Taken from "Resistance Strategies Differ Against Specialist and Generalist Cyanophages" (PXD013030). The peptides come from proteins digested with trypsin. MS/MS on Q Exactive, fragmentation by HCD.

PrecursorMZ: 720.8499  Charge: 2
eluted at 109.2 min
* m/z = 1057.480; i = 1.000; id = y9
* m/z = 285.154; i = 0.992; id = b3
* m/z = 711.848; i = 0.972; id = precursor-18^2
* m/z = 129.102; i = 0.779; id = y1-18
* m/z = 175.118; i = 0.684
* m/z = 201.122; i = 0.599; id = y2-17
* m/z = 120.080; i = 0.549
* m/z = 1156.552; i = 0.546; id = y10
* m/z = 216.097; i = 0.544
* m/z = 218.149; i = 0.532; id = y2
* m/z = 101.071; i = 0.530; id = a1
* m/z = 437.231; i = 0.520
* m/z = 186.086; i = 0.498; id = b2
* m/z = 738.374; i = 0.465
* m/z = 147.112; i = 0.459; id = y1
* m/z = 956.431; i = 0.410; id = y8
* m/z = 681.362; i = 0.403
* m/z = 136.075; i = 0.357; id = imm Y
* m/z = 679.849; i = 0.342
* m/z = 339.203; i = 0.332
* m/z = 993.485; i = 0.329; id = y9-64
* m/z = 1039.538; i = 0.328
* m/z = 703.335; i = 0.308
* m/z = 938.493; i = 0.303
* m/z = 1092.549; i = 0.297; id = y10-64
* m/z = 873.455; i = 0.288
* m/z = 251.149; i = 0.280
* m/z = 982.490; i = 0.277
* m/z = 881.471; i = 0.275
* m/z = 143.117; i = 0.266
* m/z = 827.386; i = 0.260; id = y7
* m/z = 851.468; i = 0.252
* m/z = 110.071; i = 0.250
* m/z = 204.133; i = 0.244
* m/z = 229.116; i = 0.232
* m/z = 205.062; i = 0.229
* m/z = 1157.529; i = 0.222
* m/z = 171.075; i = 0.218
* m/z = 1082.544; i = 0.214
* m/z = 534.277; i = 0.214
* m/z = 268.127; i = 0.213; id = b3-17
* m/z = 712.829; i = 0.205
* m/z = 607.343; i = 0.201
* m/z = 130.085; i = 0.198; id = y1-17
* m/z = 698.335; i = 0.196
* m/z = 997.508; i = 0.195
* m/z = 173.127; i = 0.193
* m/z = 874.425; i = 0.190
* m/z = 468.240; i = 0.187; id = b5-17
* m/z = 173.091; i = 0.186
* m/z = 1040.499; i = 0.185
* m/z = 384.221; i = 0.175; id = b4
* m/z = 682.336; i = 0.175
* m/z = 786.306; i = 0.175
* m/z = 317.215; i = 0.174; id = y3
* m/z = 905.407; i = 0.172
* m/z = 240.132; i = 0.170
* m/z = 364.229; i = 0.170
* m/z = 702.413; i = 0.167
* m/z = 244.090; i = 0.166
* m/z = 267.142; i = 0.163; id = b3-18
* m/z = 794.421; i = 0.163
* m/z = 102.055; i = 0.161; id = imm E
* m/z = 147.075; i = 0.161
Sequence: QGVVTEEM(ox)AYVAK
Conf.: probable
Alternative assignments: none found
PTMs: oxidation on M8; Bonds covered: 8 of 12; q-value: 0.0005; Residues whose order the peaks leave open: Q1-G2, E7-Y10